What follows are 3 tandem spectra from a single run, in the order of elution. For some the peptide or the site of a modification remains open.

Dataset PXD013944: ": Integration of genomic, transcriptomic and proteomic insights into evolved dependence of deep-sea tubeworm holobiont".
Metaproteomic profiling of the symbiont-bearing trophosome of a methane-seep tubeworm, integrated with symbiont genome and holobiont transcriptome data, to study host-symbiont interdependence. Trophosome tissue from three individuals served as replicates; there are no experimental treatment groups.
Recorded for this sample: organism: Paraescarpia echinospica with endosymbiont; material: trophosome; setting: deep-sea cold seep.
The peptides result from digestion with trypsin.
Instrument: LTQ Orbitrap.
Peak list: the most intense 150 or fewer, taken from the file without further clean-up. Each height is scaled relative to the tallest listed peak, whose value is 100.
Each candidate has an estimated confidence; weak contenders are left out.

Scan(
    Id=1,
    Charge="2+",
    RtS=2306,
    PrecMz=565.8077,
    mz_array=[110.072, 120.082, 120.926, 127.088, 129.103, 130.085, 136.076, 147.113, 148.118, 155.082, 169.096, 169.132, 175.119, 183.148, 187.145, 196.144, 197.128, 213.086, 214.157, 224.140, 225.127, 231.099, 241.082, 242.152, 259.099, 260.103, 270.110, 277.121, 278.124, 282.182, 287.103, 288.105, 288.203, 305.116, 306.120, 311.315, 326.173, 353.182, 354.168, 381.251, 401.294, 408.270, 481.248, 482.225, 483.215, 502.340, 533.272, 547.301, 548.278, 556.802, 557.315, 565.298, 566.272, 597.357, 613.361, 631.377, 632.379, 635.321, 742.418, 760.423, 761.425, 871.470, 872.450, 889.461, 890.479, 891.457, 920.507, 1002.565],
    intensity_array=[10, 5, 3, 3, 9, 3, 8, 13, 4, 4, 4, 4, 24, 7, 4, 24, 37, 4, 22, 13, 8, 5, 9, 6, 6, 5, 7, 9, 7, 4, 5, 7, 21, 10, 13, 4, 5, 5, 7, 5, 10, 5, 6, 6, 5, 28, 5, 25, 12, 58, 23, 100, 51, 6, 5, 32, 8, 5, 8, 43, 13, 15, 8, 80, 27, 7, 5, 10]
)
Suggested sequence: QLEEETILR (99%)
Calculated mass: 1129.5979 Da
Bond coverage: 8 of 8
Ions assigned: 175.12 y1, 213.09 internal-ET-H2O, 214.16 a2, 224.14 b2-H2O, 225.13 b2-NH3, 231.10 internal-ET, 242.15 b2, 288.20 y2, 353.18 b3-H2O, 354.17 b3-NH3, 401.29 y3, 482.23 b4-H2O, 483.22 b4-NH3, 502.34 y4, 556.80 prec-H2O^2, 613.36 y5-H2O, 631.38 y5, 632.38 y5+i, 742.42 y6-H2O, 760.42 y6, 761.43 y6+i, 871.47 y7-H2O, 872.45 y7-NH3, 889.46 y7, 1002.57 y8

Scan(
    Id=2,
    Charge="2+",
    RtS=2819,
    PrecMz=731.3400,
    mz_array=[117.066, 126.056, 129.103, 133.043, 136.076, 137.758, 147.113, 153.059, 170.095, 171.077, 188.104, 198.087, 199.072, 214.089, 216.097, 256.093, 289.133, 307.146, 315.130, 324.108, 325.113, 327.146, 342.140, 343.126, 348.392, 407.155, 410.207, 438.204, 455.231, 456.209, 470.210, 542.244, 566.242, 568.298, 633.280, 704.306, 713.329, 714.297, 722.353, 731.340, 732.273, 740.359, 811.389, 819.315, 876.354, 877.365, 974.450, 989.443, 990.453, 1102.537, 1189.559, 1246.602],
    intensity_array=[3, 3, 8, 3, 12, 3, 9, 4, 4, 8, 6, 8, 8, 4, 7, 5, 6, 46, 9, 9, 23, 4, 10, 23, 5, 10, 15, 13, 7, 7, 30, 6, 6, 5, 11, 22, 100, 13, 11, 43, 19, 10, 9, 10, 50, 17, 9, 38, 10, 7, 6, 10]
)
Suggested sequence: QSASVLGDAYYC(+57.02)K (70%)
Ions assigned: 129.10 y1-H2O, 133.04 C(cam) immonium, 136.08 Y immonium, 147.11 y1, 188.10 a2, 198.09 b2-H2O, 199.07 b2-NH3, 216.10 b2, 289.13 y2-H2O, 307.15 y2, 407.16 internal-GDAY, 455.23 b5-H2O, 456.21 b5-NH3, 470.21 y3, 568.30 b6-H2O, 633.28 y4, 704.31 y5, 731.34 prec^2, 740.36 b8-H2O, 811.39 b9-H2O, 876.35 y7, 877.37 y7+i, 974.45 b10-H2O, 989.44 y8, 990.45 y8+i, 1246.60 y11

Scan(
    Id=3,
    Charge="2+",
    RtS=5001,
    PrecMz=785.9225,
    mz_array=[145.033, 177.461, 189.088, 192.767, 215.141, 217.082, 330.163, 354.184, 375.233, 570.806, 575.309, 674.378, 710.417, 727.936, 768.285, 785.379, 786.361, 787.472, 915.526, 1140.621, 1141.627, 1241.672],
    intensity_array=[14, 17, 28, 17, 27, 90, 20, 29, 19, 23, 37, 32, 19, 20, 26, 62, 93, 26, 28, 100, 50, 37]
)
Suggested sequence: SEITPQQIVAELDK (90%)
Calculated mass: 1569.8250 Da
Bond coverage: 6 of 13
Ions assigned: 189.09 a2, 215.14 internal-IT, 217.08 b2, 330.16 b3, 570.81 y10^2, 575.31 y5, 674.38 y6, 915.53 y8, 1140.62 y10, 1141.63 y10+i, 1241.67 y11